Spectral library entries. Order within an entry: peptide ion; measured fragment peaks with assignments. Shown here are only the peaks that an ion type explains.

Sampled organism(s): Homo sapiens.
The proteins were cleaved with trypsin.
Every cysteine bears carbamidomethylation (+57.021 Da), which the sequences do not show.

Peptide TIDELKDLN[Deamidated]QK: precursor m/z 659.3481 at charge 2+
129.102 161 y1-H2O
130.086 62 y1-NH3
147.112 78 y1
187.144 999 a2
197.129 12 b2-H2O
201.123 15 int. ID-CO
215.138 156 b2
217.082 15 int. DE-CO
229.118 24 int. ID
242.186 43 int. LK
244.092 14 int. N[Deamidated]Q
245.077 101 int. DE
257.161 168 y2-H2O
258.144 277 y2-NH3
275.171 188 y2
312.156 13 b3-H2O
330.166 98 b3
357.213 15 int. LKD
358.159 76 int. IDE
390.197 46 y3
441.195 19 b4-H2O
459.210 104 b4
472.241 75 int. KDLN[Deamidated]
485.765 51 y8-H2O 2+
486.255 18 y4-NH3
494.763 16 y8 2+
503.280 130 y4
552.282 142 y9 2+
572.293 19 b5
601.281 52 y5-NH3
608.825 42 y10 2+
618.309 119 y5
650.344 15 precursor-H2O 2+
746.406 148 y6
815.412 58 b7
859.481 75 y7
928.501 70 b8
988.529 69 y8
1043.526 105 b9
1085.543 24 y9-H2O
1086.536 46 y9-NH3
1103.553 290 y9
Match confidence: 99%